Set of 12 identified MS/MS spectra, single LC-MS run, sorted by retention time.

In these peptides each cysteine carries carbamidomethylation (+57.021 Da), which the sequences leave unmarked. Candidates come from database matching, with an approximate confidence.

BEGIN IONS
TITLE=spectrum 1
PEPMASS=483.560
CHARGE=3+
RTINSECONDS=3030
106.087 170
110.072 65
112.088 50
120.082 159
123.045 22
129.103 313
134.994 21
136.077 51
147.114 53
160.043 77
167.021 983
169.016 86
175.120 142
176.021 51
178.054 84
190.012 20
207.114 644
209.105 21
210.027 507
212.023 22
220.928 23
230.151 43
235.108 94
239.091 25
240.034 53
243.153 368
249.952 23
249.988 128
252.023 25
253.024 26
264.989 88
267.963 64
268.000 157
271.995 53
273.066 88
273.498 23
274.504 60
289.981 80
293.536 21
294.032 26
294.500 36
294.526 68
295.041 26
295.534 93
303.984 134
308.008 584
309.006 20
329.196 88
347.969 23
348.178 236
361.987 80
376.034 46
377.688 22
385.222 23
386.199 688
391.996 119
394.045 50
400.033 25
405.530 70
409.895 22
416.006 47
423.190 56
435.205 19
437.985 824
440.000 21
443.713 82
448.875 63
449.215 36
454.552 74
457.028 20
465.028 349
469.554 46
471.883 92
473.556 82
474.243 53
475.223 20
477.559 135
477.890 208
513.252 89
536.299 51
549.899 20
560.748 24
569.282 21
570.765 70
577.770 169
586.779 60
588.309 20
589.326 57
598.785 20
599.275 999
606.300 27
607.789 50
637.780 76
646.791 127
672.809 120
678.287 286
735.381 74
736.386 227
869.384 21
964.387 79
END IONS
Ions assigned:
y1 175.120
y3 329.196
y4^2 243.153
y8^2 386.199
y9^2 443.713
y12^2 607.789
y12^3 405.530
y13^3 454.552
b2 235.108
b6 678.287
b10 964.387
b11^2 560.748
b13^2 637.780
y8-17^2 377.688
y9-17 869.384
y9-17^2 435.205
y10-17^2 513.252
y11-17^2 570.765
y12-18^2 598.785
y12-17^2 599.275
y13-17^2 672.809
a2 207.114
parent-18^3 477.559
parent-17^3 477.890
imm R-17 112.088
imm F 120.082
Best candidate: SFGDRDGGGDRGPR [0.90]
Modified residues: none
Calculated mass: 1447.6553 Da
Residues whose order the peaks leave open: G3-R5, G7-D10, G12-P13

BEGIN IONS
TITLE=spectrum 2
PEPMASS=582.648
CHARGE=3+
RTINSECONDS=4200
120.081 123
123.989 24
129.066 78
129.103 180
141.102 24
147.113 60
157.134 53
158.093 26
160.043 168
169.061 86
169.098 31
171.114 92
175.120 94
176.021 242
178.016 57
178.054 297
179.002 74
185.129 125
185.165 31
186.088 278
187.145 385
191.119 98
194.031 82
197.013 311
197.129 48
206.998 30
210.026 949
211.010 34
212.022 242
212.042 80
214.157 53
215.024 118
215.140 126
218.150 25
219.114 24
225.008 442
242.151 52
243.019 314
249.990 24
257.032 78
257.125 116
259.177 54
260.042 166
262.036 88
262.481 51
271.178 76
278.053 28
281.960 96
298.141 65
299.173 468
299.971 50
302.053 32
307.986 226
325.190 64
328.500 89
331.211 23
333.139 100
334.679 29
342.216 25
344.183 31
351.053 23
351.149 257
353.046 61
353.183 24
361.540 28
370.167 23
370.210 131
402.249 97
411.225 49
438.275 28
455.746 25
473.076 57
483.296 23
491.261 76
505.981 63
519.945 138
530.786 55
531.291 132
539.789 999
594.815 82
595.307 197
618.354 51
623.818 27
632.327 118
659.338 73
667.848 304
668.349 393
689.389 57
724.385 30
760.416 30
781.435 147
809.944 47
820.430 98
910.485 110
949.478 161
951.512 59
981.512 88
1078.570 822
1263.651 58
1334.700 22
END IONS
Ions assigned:
y1 175.120
y3 331.211
y4 402.249
y5 531.291
y6 668.349
y6^2 334.679
y7 781.435
y8 910.485
y8^2 455.746
y9 981.512
y9^2 491.261
y10 1078.570
y10^2 539.789
y12 1263.651
y12^2 632.327
y13 1334.700
y13^2 667.848
y14^2 724.385
b2 171.114
b3 299.173
b5 483.296
y1-17 158.093
y10-18^2 530.786
y11-18^2 594.815
y11-17^2 595.307
y12-17^2 623.818
y13-17^2 659.338
a3 271.178
LAG internal 242.151
AGQ internal 257.125
PAE internal 298.141
GQLA internal 370.210
PAEL internal 411.225
Best candidate: IGQLAGQPAELHEAGVR [0.99]
Modified residues: none
Calculated mass: 1744.9220 Da
Residues whose order the peaks leave open: I1-G2, G6-Q7, G15-V16

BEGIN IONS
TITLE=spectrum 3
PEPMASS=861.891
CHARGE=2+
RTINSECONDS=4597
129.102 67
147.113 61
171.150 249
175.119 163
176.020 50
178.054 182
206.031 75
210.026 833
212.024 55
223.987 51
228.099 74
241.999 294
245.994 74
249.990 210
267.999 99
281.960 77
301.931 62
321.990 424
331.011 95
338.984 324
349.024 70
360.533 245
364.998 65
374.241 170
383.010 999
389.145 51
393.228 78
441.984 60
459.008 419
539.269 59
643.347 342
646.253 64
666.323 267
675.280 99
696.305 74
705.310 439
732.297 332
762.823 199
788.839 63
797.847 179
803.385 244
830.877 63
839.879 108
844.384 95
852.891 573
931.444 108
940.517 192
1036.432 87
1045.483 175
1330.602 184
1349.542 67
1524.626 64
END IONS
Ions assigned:
y1 175.119
y3 393.228
y6 666.323
y7 803.385
y8 931.444
y9 1045.483
y12 1330.602
b3-18 228.099
parent-18^2 852.891
Best candidate: ASSFGDLNQHGTDAFR [0.90]
Modified residues: none
Calculated mass: 1721.7758 Da
Residues whose order the peaks leave open: A1-F4, G5-L7, G11-D13, A14-F15

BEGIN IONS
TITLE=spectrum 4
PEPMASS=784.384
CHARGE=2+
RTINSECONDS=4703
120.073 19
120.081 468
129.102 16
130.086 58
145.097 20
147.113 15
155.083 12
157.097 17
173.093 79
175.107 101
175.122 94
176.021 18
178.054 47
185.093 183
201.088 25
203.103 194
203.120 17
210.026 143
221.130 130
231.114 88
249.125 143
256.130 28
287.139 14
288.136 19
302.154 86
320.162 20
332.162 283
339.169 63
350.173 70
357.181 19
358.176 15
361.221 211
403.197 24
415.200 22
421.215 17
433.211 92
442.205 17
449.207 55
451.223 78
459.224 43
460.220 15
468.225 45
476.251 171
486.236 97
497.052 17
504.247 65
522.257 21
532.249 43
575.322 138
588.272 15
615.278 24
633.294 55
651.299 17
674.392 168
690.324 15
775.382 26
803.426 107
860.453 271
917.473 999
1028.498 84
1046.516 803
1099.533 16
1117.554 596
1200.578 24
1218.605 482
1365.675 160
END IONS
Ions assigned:
y1 175.122
y3 361.221
y4 476.251
y5 575.322
y6 674.392
y7 803.426
y8 860.453
y9 917.473
y10 1046.516
y11 1117.554
y12 1218.605
y13 1365.675
b2 203.103
b3 350.173
b4 451.223
b5 522.257
b6 651.299
y4-17 459.224
y10-18 1028.498
y11-18 1099.533
y12-18 1200.578
b2-18 185.093
b3-18 332.162
b4-18 433.211
b5-18 504.247
b6-18 633.294
a2 175.107
parent-18^2 775.382
TA-28 internal 145.097
TA-18 internal 155.083
TA internal 173.093
AE internal 201.088
TF-28 internal 221.130
TF-18 internal 231.114
TF internal 249.125
FTA-18 internal 302.154
FTA internal 320.162
FTAE internal 449.207
imm F 120.081
Best candidate: TTFTAEGGEVVDSVR [0.99]
Modified residues: none
Calculated mass: 1566.7526 Da
Residues whose order the peaks leave open: S13-V14

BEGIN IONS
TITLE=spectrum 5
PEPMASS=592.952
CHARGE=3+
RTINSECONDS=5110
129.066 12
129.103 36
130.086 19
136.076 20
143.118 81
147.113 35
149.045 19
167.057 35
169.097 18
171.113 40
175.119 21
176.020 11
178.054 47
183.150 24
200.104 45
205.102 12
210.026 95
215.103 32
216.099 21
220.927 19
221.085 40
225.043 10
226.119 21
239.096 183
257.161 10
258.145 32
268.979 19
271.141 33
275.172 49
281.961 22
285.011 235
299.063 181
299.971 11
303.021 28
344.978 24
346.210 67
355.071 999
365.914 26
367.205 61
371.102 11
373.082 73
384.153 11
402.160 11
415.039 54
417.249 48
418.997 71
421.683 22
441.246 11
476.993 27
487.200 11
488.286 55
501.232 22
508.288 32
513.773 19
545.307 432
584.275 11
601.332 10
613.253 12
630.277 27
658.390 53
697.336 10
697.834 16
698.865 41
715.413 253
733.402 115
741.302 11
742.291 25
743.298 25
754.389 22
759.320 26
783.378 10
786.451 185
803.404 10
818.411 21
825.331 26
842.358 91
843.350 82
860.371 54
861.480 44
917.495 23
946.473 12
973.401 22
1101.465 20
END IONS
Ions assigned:
y1 147.113
y2 275.172
y3 346.210
y4 417.249
y5 488.286
y6 545.307
y7 658.390
y8 715.413
y9 786.451
y10 917.495
b2 215.103
b5 501.232
b6 630.277
b7 759.320
b8 860.371
y1-18 129.103
y1-17 130.086
y2-18 257.161
y2-17 258.145
b6-17 613.253
b7-18 741.302
b7-17 742.291
b8-18 842.358
b8-17 843.350
b9-18 973.401
b11-18 1101.465
GAA internal 200.104
AAQ internal 271.141
Best candidate: VDNTAEETMAGIGAAAQK [0.99]
Modified residues: none
Calculated mass: 1775.8360 Da
Residues whose order the peaks leave open: V1-D2, N3-A5

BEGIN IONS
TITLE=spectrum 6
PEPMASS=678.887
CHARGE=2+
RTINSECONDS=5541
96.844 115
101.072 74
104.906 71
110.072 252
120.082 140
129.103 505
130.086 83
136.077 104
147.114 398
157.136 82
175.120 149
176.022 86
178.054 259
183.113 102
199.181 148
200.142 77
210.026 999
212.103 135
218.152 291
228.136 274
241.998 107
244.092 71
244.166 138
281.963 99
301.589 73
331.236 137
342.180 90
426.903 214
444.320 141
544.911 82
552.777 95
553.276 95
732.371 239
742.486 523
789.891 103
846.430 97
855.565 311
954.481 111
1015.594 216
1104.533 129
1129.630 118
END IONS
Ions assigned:
y1 147.114
y2 218.152
y3 331.236
y4 444.320
y7 742.486
y8 855.565
y9 1015.594
y10 1129.630
b2 228.136
b3 342.180
y1-18 129.103
y1-17 130.086
a2 200.142
imm Q 101.072
Best candidate: INNCLGQILLAK [0.99]
Modified residues: only the fixed ones
Calculated mass: 1355.7595 Da
Residues whose order the peaks leave open: I1-N2, G6-I8

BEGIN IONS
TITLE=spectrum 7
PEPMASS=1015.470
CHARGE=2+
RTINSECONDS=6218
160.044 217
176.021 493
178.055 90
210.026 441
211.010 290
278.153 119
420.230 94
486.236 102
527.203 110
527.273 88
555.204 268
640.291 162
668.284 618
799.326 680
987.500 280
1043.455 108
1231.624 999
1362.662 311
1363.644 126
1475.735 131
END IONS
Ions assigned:
y2 278.153
y4 420.230
y10 987.500
y12 1231.624
y13 1362.662
y14 1475.735
b5 555.204
b6 668.284
b7 799.326
b9 1043.455
a5 527.203
a6 640.291
Best candidate: AGECHLMPFPNAADVAAMK [0.90]
Modified residues: only the fixed ones
Calculated mass: 2028.9220 Da
Residues whose order the peaks leave open: A1-H5, P8-F9, P10-V15, M18-K19

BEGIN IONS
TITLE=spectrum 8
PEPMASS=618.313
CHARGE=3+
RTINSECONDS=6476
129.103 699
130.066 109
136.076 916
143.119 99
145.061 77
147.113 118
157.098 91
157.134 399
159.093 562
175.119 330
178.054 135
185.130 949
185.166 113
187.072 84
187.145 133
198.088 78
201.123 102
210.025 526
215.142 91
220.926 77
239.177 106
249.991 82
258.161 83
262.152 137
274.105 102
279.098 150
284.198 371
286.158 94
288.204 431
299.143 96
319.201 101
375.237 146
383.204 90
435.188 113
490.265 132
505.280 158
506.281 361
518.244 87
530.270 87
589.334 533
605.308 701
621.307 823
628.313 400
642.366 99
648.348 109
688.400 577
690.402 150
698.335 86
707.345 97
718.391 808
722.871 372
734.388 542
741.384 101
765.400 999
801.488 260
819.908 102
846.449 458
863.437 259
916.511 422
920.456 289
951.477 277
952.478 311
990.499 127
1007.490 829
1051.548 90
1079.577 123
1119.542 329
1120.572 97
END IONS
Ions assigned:
y1 175.119
y2 262.152
y3 375.237
y4 506.281
y5 621.307
y6 734.388
y7 863.437
y8 920.456
y9 1007.490
b5 605.308
b6 718.391
b7 846.449
b9 990.499
b10 1119.542
a2 258.161
a6 690.402
SGE internal 274.105
Best candidate: ERFTALQSGEIDMLSR [0.99]
Modified residues: none
Calculated mass: 1851.9149 Da
Residues whose order the peaks leave open: E1-A5
Probably mixed in: LAVWPYWATK (2+, m/z 617.83): y1 147.113, b2 185.130, b3 284.198, y3 319.201, y4 505.280, y6 765.400, y7 951.477

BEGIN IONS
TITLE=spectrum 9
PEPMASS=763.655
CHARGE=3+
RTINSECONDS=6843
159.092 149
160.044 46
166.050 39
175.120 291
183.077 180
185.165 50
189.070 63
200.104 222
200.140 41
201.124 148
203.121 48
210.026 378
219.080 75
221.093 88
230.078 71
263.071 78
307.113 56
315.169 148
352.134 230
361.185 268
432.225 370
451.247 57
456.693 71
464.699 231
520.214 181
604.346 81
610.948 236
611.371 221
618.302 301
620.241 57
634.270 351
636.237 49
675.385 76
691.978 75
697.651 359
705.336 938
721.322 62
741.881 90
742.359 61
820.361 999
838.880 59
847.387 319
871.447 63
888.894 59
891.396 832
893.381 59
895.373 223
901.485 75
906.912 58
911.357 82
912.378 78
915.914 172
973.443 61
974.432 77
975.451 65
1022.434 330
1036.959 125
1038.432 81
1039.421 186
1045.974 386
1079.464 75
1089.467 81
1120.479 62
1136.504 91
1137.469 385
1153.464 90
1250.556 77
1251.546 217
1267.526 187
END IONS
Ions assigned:
y1 175.120
y3 361.185
y4 432.225
y5 618.302
y6 705.336
y7 820.361
y8 891.396
y9 1022.434
y10 1137.469
y11 1250.556
y19^2 1079.464
b2 189.070
b3 352.134
b5 636.237
b8 911.357
b9 1039.421
b9^2 520.214
b11 1267.526
b11^2 634.270
AQ internal 200.104
GY internal 221.093
imm W 159.092
Best candidate: MGYM[+15.9949]HFGAQLDMADSWAGER [0.95]
Modified residues: oxidation on M4
Calculated mass: 2287.9449 Da
Residues whose order the peaks leave open: M4-H5, F6-A8, G18-E19

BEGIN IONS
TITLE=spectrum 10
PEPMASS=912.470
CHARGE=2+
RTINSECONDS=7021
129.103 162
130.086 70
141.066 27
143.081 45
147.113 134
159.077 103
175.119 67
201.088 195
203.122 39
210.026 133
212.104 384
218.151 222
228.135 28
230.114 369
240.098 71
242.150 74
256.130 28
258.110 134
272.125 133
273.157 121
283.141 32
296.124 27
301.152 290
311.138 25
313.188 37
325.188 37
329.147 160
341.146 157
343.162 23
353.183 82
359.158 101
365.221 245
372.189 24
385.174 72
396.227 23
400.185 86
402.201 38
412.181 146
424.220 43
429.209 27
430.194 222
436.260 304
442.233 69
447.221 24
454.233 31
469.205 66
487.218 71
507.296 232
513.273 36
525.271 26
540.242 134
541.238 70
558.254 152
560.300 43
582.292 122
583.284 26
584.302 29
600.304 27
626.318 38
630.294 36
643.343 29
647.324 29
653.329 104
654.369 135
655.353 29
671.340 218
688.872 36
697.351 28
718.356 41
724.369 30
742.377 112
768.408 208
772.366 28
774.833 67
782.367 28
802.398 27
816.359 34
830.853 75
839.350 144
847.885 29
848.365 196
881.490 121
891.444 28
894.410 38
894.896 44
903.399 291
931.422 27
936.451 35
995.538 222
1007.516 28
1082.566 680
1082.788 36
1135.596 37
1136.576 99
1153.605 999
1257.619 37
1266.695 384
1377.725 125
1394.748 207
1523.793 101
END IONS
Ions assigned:
y1 147.113
y2 218.151
y3 365.221
y4 436.260
y5 507.296
y6 654.369
y7 768.408
y8 881.490
y9 995.538
y10 1082.566
y11 1153.605
y12 1266.695
y13 1394.748
y14 1523.793
b2 159.077
b3 230.114
b4 301.152
b5 430.194
b6 558.254
b7 671.340
b8 742.377
y1-18 129.103
y1-17 130.086
y11-18 1135.596
y11-17 1136.576
y13-17 1377.725
y13-18^2 688.872
b2-18 141.066
b3-18 212.104
b4-18 283.141
b5-18 412.181
b6-18 540.242
b7-18 653.329
b8-18 724.369
a4 273.157
a5 402.201
a7 643.343
AA internal 143.081
AE internal 201.088
NL internal 228.135
EQ-18 internal 240.098
QL internal 242.150
EQ internal 258.110
AAE internal 272.125
AEQ-18 internal 311.138
QLA internal 313.188
AEQ internal 329.147
SAAE internal 359.158
AAEQ internal 400.185
SNLN internal 429.209
AEQL internal 442.233
Best candidate: ASAAEQLASNLNFAAFAK [0.99]
Modified residues: none
Calculated mass: 1822.9214 Da
Residues whose order the peaks leave open: A1-S2

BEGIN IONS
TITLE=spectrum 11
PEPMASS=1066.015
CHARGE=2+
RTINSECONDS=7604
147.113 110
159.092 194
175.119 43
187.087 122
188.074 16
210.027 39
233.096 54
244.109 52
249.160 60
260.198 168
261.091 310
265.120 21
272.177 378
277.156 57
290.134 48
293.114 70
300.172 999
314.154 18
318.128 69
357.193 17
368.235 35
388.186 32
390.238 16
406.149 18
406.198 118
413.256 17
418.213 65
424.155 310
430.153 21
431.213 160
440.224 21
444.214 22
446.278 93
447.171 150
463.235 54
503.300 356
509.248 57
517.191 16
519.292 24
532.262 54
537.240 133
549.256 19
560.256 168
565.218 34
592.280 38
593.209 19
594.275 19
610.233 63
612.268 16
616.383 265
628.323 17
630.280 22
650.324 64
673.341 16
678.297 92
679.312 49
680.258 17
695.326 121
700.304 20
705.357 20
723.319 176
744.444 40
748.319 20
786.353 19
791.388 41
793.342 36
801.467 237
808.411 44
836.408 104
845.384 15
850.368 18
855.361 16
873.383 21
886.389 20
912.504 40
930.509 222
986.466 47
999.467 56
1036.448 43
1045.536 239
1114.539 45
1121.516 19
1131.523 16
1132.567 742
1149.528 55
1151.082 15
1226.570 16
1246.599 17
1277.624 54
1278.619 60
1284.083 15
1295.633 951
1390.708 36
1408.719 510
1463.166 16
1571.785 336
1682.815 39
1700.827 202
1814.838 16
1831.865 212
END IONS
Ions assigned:
y1 147.113
y2 260.198
y3 446.278
y4 503.300
y5 616.383
y6 744.444
y7 801.467
y8 930.509
y9 1045.536
y10 1132.567
y11 1295.633
y12 1408.719
y13 1571.785
y14 1700.827
y15 1831.865
b2 300.172
b3 431.213
b4 560.256
b5 723.319
b6 836.408
b7 999.467
y8-18 912.504
y11-18 1277.624
y12-18 1390.708
y14-18 1682.815
y15-17 1814.838
a2 272.177
a4 532.262
a5 695.326
a6 808.411
ME-28 internal 233.096
GW internal 244.109
YL-28 internal 249.160
ME internal 261.091
EY-28 internal 265.120
YL internal 277.156
WM-28 internal 290.134
EY internal 293.114
WM internal 318.128
LGW internal 357.193
EYL-18 internal 388.186
EYL internal 406.198
MEY internal 424.155
WME internal 447.171
MEYL internal 537.240
WMEY internal 610.233
imm W 159.092
y11-18+i 1278.619
Best candidate: LWMEYLYSDEGQLGWLK [0.99]
Modified residues: none
Calculated mass: 2130.0132 Da
Residues whose order the peaks leave open: L1-W2

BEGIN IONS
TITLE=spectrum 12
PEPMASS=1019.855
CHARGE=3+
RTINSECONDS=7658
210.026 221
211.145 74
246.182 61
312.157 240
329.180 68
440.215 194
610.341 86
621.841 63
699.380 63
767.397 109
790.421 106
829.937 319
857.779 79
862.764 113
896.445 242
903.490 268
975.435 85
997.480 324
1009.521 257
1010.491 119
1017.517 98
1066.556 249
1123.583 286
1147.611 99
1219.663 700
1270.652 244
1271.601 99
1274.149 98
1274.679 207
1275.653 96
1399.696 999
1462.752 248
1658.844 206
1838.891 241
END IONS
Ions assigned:
y7 767.397
y8 896.445
y9 1009.521
y11 1219.663
y11^2 610.341
y13 1462.752
y15 1658.844
y15^2 829.937
b6 790.421
b7 903.490
b8 1066.556
b9 1123.583
b10 1270.652
b11 1399.696
b15 1838.891
y8-17^2 440.215
y22-18^2 1271.601
PL internal 211.145
PVD internal 312.157
Best candidate: IREVYELYGFEPVDQPLIEYTDALGK [0.90]
Modified residues: none
Calculated mass: 3056.5383 Da
Residues whose order the peaks leave open: I1-E6, P12-V13, D14-Q15, P16-L17, Y20-K26

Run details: For digestion, trypsin was used. Instrument = Q Exactive.